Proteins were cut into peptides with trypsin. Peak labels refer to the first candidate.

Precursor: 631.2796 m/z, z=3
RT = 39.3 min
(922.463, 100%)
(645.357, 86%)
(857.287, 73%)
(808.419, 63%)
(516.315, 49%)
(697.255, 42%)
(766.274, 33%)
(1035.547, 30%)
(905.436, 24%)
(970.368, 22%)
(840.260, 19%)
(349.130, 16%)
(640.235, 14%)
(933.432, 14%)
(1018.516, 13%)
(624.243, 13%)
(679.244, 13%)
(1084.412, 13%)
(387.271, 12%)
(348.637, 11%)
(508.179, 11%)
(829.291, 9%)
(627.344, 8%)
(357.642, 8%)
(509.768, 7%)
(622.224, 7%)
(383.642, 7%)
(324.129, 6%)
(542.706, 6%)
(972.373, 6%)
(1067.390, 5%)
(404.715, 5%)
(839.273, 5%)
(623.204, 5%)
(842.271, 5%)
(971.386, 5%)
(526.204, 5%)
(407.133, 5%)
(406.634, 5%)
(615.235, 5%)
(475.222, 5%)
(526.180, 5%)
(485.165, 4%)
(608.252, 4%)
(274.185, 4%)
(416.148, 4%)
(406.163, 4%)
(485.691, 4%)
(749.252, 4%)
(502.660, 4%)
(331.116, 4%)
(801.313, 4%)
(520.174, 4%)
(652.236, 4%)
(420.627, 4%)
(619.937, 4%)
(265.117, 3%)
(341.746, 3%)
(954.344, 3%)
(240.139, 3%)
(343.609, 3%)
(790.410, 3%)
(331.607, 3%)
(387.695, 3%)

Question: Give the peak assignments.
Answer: y(2)+ (274.185), y(3)+ (387.271), y(4)+ (516.315), y(5)+ (645.357), y(6)+ (808.419), y(6)++ (404.715), y(7)+ (922.463), y(8)+ (1035.547), b(3)+ (324.129), b(6)+ (640.235), b(7)+ (697.255), b(7)++ (349.130), b(8)+ (857.287), b(9)+ (970.368), b(9)++ (485.691), b(10)+ (1084.412), b(10)++ (542.706), b(11)++ (624.243), y(5)-H2O+ (627.344), y(6)-H2O+ (790.410), y(7)-NH3+ (905.436), y(8)-NH3+ (1018.516), y(8)-NH3++ (509.768), b(5)-H2O+ (508.179), b(6)-H2O+ (622.224), b(6)-NH3+ (623.204), b(7)-H2O+ (679.244), b(8)-H2O+ (839.273), b(8)-NH3+ (840.260), b(8)-NH3++ (420.627), b(10)-NH3+ (1067.390), b(11)-H2O++ (615.235), b(14)-NH3++ (801.313), a(8)+ (829.291)

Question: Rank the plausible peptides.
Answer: {"GHEDSNGC[+57.0215]INYEELVR": "99%"}

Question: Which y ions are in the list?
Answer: y2, y3, y4, y5, y6, y7 and y8.

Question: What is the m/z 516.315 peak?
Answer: m/z 516.315, ion y(4)+, the last 4 residues (ELVR), charge 1+.

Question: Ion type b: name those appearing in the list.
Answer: b3, b6, b7, b8, b9, b10 and b11.